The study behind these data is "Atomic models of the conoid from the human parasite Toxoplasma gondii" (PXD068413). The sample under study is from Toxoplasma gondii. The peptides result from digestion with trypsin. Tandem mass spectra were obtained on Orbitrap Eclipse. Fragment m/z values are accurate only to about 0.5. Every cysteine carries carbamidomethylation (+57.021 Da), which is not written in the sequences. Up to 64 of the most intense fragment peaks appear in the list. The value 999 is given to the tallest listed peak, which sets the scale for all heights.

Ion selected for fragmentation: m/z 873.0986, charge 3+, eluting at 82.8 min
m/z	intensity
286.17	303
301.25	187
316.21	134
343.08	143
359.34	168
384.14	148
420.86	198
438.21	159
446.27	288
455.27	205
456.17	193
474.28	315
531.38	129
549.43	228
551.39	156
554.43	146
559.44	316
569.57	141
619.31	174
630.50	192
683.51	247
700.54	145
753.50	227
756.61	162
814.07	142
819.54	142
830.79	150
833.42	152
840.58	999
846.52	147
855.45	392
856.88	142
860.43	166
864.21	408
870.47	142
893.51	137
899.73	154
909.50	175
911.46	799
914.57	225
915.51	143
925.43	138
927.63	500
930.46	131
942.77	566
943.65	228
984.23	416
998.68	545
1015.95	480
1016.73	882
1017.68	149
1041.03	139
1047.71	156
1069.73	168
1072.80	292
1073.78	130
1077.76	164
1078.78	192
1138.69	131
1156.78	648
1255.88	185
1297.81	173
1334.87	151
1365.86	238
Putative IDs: {"LGDSTLFGTVDLTATSEFRPM(ox)SQK": "probable"}
Elemental formula: C113H181N29O40S; Calculated mass: 2616.2741 Da; Intensity explained: 17%; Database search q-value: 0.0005; Species: Toxoplasma gondii; Measured neutral mass: 2616.274 Da
Assigned peaks: 286.17 b3+, 455.27 y7++, 474.28 b5+, 756.61 y13++, 814.07 y14++, 909.50 y7+, 942.77 y17++, 1015.95 y18++, 1072.80 y19++, 1297.81 y11+